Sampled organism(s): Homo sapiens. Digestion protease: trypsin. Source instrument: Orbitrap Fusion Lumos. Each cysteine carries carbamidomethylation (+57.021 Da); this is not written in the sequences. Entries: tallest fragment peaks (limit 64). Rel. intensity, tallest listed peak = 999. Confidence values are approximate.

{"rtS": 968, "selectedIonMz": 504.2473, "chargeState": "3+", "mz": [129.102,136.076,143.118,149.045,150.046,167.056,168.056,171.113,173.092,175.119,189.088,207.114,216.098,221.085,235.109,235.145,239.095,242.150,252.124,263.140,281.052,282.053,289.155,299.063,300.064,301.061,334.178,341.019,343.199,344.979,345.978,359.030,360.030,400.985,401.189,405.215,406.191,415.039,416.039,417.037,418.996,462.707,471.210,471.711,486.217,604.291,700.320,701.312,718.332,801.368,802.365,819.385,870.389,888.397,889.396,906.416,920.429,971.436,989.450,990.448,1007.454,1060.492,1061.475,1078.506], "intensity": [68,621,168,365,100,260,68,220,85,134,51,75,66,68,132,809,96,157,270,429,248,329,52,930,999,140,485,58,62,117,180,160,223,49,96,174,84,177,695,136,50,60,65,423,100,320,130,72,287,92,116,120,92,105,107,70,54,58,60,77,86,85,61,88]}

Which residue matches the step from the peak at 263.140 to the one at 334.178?
The difference is 71.038, which corresponds to alanine (A), residue mass 71.037.

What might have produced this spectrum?
VYAVATSTNTPCAR
Confidence in the match: 99%

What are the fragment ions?
136.08: immonium Y, 175.12: y1, 235.15: a2, 242.15: int. AVA, 252.12: y4^2+, 263.14: b2, 334.18: b3, 343.20: int. AVAT, 401.19: y7-18^2+, 405.22: int. YAVA, 406.19: y3, 486.22: y4-17, 604.29: y5, 700.32: y6-18, 701.31: y6-17, 718.33: y6, 801.37: y7-18, 802.37: y7-17, 819.39: y7, 888.40: y8-18, 889.40: y8-17, 906.42: y8, 989.45: y9-18, 990.45: y9-17, 1007.45: y9, 1060.49: y10-18, 1061.48: y10-17, 1078.51: y10

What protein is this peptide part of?
Cleavage and polyadenylation specificity factor subunit 1 (CPSF1, Q10570), residues 1033 to 1046.

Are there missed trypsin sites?
There are none.